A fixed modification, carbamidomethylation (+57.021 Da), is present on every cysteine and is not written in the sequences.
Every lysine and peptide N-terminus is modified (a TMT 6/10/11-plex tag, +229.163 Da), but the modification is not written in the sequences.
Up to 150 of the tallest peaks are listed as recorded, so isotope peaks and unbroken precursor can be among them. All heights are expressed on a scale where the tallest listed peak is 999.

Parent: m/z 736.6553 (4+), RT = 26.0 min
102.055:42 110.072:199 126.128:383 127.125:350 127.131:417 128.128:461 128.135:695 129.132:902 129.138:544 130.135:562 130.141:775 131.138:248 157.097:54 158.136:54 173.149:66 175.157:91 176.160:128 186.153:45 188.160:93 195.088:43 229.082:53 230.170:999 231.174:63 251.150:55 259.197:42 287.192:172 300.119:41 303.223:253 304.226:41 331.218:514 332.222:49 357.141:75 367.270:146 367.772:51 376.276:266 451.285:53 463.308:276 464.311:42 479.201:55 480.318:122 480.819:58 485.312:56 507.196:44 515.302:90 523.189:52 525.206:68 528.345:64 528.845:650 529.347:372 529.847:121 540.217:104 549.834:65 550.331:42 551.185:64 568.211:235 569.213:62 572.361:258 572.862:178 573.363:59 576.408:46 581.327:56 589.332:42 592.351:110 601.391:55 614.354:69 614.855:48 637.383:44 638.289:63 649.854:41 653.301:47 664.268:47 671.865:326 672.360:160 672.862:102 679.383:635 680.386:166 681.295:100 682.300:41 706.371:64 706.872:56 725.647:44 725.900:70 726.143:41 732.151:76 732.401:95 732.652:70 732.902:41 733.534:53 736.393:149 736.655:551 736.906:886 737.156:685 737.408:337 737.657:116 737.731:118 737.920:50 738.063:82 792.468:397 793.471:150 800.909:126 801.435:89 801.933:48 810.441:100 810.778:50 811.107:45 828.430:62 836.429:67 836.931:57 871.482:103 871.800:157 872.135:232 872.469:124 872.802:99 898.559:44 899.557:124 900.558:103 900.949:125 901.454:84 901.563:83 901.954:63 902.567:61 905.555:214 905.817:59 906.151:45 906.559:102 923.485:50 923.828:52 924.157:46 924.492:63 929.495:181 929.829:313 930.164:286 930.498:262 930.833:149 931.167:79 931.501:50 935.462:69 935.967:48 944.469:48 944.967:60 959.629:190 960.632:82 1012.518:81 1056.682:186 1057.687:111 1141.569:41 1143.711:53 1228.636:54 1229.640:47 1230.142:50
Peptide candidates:
1) TPSPKEEDEEAESPPEKK: secure
PTMs: only the fixed ones; Molecular formula: C117[13C]16H215N25[15N]4O44; Precursor mass error: +0.9 ppm; Cleavages seen: 13 of 17; From protein: Nuclear ubiquitous casein and cyclin-dependent kinase substrate 1 (Nucks1, Q80XU3); Residues whose order the peaks leave open: P2-S3, P4-K5, P15-E16
Peak assignments:
376.28	y1
733.53	y2
367.27	y2++
959.63	y4
480.32	y4++
1056.68	y5
528.85	y5++
1143.71	y6
572.36	y6++
923.49	y12++
810.44	y15+++
871.80	y17+++
331.22	b1
515.30	b3
485.31	b5++
549.83	b6++
614.35	b7++
671.87	b8++
800.91	b10++
836.43	b11++
900.95	b12++
944.47	b13++
935.46	b13-H2O++
303.22	a1
732.15	p-H2O++++
732.40	p-NH3++++
736.66	p++++
828.43	int PKEED
102.06	immonium E
230.17	cleaved tag
126.13	tag reporter
127.13	tag reporter
127.13	tag reporter
128.13	tag reporter
128.14	tag reporter
129.13	tag reporter
129.14	tag reporter
130.14	tag reporter
130.14	tag reporter
131.14	tag reporter
231.17	cleaved tag isotope
304.23	a1 isotope
332.22	b1 isotope
367.77	y2++ isotope
480.82	y4++ isotope
529.35	y5++ isotope
529.85	y5++ 2nd isotope
550.33	b6++ isotope
572.86	y6++ isotope
573.36	y6++ 2nd isotope
614.86	b7++ isotope
732.65	p-NH3++++ isotope
732.90	p-NH3++++ 2nd isotope
736.91	p++++ isotope
737.16	p++++ 2nd isotope
737.41	p++++ 3rd isotope
810.78	y15+++ isotope
811.11	y15+++ 2nd isotope
836.93	b11++ isotope
872.14	y17+++ isotope
872.47	y17+++ 2nd isotope
872.80	y17+++ 3rd isotope
901.45	b12++ isotope
901.95	b12++ 2nd isotope
935.97	b13-H2O++ isotope
944.97	b13++ isotope
960.63	y4 isotope
1057.69	y5 isotope

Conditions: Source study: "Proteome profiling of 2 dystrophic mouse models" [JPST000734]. Sample from Mus musculus. Experimental condition: strain: C57BL/6 background; material: tibialis anterior muscle; health: mixed: healthy and Duchenne muscular dystrophy models; multiplexed genotypes: wild type, mdx, mdx52 (3 mice each); fraction: IEF fraction 47. Protein digestion was performed with trypsin. Instrument: Q Exactive; fragmentation: HCD.